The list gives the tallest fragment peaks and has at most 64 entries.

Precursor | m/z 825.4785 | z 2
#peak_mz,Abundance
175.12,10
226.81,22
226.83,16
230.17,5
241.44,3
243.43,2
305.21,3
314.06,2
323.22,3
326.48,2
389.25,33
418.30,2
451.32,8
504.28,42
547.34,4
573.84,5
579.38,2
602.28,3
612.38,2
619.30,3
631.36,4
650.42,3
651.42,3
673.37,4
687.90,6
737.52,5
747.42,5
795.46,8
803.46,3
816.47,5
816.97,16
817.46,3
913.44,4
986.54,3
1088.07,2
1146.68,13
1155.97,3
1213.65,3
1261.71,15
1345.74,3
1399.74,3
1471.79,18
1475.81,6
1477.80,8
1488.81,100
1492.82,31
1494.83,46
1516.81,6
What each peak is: [(175.12, "y1"), (389.25, "y3"), (504.28, "y4"), (619.30, "y5"), (913.44, "y7"), (737.52, "b1"), (1146.68, "b4"), (573.84, "b4^2"), (1261.71, "b5"), (631.36, "b5^2"), (687.90, "b6^2"), (602.28, "y5-NH3"), (816.47, "prec-H2O^2"), (816.97, "prec-NH3^2"), (305.21, "tag ion")]
Interpretation: [+304.2071]-K[+304.2071]FFDDLTR
Probability: 99%
Molecular formula: C64[13C]14H122N14[15N]4O20 | Calculated mass: 1648.9434 Da | Precursor error: -0.6 ppm | Bonds covered: 6 of 7 | Observed mass: 1648.942 Da

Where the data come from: The protease here was trypsin. The mass spectrometer used for acquisition was Orbitrap Fusion Lumos.